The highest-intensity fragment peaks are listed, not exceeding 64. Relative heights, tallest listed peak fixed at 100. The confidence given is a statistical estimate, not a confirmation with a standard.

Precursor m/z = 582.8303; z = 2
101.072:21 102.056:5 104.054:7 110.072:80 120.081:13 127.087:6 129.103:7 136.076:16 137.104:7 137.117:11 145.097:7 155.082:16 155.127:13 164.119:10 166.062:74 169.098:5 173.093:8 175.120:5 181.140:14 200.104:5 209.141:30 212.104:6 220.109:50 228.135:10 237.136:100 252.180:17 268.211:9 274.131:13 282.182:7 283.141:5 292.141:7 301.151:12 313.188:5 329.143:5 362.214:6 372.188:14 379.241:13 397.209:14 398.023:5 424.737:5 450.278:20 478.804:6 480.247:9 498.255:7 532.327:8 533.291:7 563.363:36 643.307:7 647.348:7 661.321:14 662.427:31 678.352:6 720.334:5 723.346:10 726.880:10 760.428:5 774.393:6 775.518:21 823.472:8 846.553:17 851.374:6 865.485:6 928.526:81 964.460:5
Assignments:
237.136 b(2)
928.526 y(8)
110.072 imm H
209.141 a(2)
136.076 imm Y
397.209 int(PALD)
661.321 int(PALDTY)
155.127 y(1)
137.117 y(1)-H2O
268.211 y(2)
532.327 y(4)
282.182 int(PAL)
647.348 y(5)
533.291 y(9)++
498.255 int(PALDT)
760.428 y(6)
Sequence: VHPALDTYIK(+8.01)
Conf.: near certain
Modifications: a heavy SILAC label on K10
Chemical formula: C48[13C]6H85N11[15N]2O15
Intensity explained: 41%
Cleavages seen: 7 of 9
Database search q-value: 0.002
Taxon: Homo sapiens
Measured neutral mass: 1163.646 Da
Order taken from the database: P3-A4, T7-Y8

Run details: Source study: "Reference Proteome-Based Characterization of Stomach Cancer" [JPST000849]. Sample species: Homo sapiens. Experimental condition: strain: SNU-16; material: cells; health: stomach cancer; fraction: fraction 6. Digested with trypsin. The mass spectrometer used was Q Exactive, with HCD as the fragmentation method.